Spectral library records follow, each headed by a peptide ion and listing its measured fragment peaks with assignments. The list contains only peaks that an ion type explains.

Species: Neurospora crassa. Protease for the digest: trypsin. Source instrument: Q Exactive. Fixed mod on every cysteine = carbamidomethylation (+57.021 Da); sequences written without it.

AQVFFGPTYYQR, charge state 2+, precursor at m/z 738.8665
101.071 52 imm. Q
120.081 241 imm. F
136.076 271 imm. Y
175.119 272 y(1)
183.076 265 b(2)-NH3
200.103 999 b(2)
219.150 69 int. VF-CO
247.144 67 int. VF
267.149 54 int. FF-CO
271.175 44 a(3)
286.153 40 y(2)-NH3
295.144 47 int. FF
299.171 271 b(3)
466.242 52 y(3)
827.403 172 y(6)
867.400 60 y(7)-NH3
884.426 424 y(7)
1031.495 292 y(8)
1178.561 230 y(9)
1277.623 110 y(10)
Match probability: 0.99

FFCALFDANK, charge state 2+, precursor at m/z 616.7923
120.081 999 imm. F
129.103 331 y(1)-H2O
130.087 69 y(1)-NH3
133.043 124 imm. C(cam)
147.113 146 y(1)
261.157 81 y(2)
267.149 261 a(2)
332.194 83 y(3)
345.160 119 int. CAL
447.221 78 y(4)
Match probability: 0.99